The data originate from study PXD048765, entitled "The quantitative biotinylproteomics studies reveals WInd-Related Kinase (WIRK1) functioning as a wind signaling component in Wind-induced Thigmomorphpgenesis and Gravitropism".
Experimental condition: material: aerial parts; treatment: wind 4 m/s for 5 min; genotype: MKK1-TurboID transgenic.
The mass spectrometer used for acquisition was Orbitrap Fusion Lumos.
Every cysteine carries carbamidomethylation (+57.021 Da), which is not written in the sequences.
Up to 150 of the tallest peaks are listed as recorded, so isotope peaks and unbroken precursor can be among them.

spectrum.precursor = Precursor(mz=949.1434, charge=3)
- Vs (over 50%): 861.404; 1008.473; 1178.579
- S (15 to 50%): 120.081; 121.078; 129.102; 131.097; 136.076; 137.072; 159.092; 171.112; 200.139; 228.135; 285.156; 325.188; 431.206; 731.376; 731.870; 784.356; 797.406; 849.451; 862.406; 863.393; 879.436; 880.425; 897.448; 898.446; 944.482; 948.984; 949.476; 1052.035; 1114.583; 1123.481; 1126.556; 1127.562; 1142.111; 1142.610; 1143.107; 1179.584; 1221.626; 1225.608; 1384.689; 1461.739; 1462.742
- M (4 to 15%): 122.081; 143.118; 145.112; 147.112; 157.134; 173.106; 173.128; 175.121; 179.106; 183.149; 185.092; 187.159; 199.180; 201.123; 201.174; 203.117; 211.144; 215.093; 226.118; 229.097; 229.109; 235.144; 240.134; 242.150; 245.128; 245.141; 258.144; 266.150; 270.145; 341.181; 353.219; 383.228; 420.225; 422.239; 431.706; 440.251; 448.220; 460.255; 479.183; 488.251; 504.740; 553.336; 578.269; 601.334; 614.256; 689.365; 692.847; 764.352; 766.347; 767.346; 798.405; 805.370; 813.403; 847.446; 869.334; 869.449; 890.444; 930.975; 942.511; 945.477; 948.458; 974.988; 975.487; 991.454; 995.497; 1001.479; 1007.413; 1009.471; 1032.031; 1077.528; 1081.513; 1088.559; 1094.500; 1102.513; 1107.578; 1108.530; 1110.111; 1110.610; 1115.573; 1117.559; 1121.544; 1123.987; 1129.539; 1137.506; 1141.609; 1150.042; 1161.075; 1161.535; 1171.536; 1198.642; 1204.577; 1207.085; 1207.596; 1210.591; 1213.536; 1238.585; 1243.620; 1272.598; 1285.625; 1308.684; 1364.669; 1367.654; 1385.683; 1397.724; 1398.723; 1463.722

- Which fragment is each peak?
  120.081: imm(F); 136.076: imm(Y); 143.118: int(GL-28); 159.092: imm(W); 171.112: int(GL); 175.121: y1; 183.149: int(LP-28); 185.092: int(PS); 200.139: int(LN-28); 211.144: int(LP); 228.135: int(LN); 229.097: b4; 245.128: int(FP); 325.188: int(PLN); 341.181: int(PSVG); 431.206: y6^2; 431.706: y6^2 isotope; 488.251: int(PLNY); 504.740: y7^2; 578.269: y4; 601.334: int(PSVGLF); 614.256: b7; 731.376: y12^2; 731.870: y12^2 isotope; 764.352: y5; 766.347: b9-18; 767.346: b9-17; 784.356: b9; 797.406: y6-64; 798.405: y6-64 isotope; 861.404: y6; 862.406: y6 isotope; 869.449: a10; 879.436: b10-18; 880.425: b10-17; 897.448: b10; 898.446: b10 isotope; 944.482: y7-64; 945.477: y7-64 isotope; 974.988: y16^2; 975.487: y16^2 isotope; 991.454: y7-17; 1008.473: y7; 1009.471: y7 isotope; 1107.578: b12; 1114.583: y9-64; 1115.573: y9-64 isotope; 1121.544: y8; 1161.535: y9-17; 1178.579: y9; 1179.584: y9 isotope; 1204.577: b13-17; 1221.626: b13; 1364.669: y11; 1367.654: b14-17; 1384.689: b14; 1385.683: b14 isotope; 1397.724: y12-64; 1398.723: y12-64 isotope; 1461.739: y12; 1462.742: y12 isotope; 1463.722: b15-18

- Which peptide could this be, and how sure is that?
  GGGGEQQGLLPLNYPSVGLFPWM[Oxidation]QQR [0.99]

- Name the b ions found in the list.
  b4, b7, b9, b10, b12, b13 and b14.

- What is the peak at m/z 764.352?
  What appears at m/z 764.352 is y5, namely the last 5 residues (WMQQR), charge 1+.

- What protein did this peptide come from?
  Auxin response factor 8 (ARF8, Q9FGV1), residues 399 to 424.

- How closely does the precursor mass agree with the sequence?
  Against the calculated m/z of 949.1412, the error is +2.3 ppm.